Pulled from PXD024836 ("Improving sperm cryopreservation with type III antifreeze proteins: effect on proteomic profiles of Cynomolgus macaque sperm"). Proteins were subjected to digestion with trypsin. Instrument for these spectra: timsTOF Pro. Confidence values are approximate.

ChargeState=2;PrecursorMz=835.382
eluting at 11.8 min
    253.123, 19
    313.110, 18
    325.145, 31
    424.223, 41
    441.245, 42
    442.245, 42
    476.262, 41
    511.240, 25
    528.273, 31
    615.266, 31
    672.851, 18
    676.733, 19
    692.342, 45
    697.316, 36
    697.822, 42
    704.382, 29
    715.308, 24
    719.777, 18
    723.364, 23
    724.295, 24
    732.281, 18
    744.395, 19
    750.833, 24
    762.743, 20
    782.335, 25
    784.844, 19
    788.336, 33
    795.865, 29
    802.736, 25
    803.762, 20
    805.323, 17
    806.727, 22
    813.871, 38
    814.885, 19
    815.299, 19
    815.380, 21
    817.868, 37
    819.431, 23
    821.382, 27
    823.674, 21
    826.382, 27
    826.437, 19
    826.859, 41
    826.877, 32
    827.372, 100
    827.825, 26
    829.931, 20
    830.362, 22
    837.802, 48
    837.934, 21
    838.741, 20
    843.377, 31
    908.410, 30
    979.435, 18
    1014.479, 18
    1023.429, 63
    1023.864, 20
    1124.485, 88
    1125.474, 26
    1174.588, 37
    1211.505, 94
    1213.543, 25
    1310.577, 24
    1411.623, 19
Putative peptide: K[+43.0058]STVSTDSESELESK
Match confidence: 90%
Mods: carbamylation on K1; Elemental formula: C66H112N18O32; Calculated mass: 1668.7690 Da; Explained intensity: 33%; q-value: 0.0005; Precursor neutral mass: 1668.749 Da; Residues whose order the peaks leave open: K1-S2, S10-E11, L12-K15
Identified fragments:
    253.123, 19 unassigned
    313.110, 18 unassigned
    325.145, 31 unassigned
    424.223, 41 unassigned
    441.245, 42 b4-H2O
    442.245, 42 unassigned
    476.262, 41 y4
    511.240, 25 unassigned
    528.273, 31 b5-H2O
    615.266, 31 unassigned
    672.851, 18 unassigned
    676.733, 19 unassigned
    692.342, 45 y6
    697.316, 36 y13-H2O(2+)
    697.822, 42 y13-NH3(2+)
    704.382, 29 unassigned
    715.308, 24 unassigned
    719.777, 18 unassigned
    723.364, 23 unassigned
    724.295, 24 unassigned
    732.281, 18 unassigned
    744.395, 19 unassigned
    750.833, 24 unassigned
    762.743, 20 unassigned
    782.335, 25 unassigned
    784.844, 19 unassigned
    788.336, 33 unassigned
    795.865, 29 unassigned
    802.736, 25 unassigned
    803.762, 20 unassigned
    805.323, 17 unassigned
    806.727, 22 unassigned
    813.871, 38 unassigned
    814.885, 19 unassigned
    815.299, 19 unassigned
    815.380, 21 unassigned
    817.868, 37 unassigned
    819.431, 23 unassigned
    821.382, 27 y7
    823.674, 21 unassigned
    826.382, 27 p-H2O(2+)
    826.437, 19 unassigned
    826.859, 41 unassigned
    826.877, 32 p-NH3(2+)
    827.372, 100 unassigned
    827.825, 26 unassigned
    829.931, 20 unassigned
    830.362, 22 unassigned
    837.802, 48 unassigned
    837.934, 21 unassigned
    838.741, 20 unassigned
    843.377, 31 unassigned
    908.410, 30 y8
    979.435, 18 unassigned
    1014.479, 18 unassigned
    1023.429, 63 y9
    1023.864, 20 unassigned
    1124.485, 88 y10
    1125.474, 26 unassigned
    1174.588, 37 unassigned
    1211.505, 94 y11
    1213.543, 25 unassigned
    1310.577, 24 y12
    1411.623, 19 y13